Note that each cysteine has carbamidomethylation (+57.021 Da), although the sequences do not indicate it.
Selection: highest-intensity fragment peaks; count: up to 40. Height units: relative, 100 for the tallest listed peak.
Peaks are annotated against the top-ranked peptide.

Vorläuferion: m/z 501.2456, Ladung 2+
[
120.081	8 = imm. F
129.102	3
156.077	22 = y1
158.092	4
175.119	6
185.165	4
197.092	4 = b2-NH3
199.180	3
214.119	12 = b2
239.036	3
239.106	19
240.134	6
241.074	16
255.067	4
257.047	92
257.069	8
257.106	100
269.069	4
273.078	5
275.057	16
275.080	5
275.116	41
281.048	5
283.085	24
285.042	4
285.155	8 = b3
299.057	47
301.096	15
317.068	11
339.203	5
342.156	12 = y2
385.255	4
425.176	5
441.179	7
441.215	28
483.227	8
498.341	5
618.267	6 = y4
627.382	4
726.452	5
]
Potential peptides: {"VNAVFEWH": "70%"}

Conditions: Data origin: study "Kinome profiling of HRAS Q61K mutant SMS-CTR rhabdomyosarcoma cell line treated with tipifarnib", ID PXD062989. Species sampled: Homo sapiens. Sample details: strain: SMS-CTR; material: rhabdomyosarcoma cell line; genotype: HRAS Q61K mutant; extract: multiplexed kinase inhibitor bead enrichment. Cleavage enzyme: trypsin. MS/MS on Q Exactive HF, fragmentation by HCD.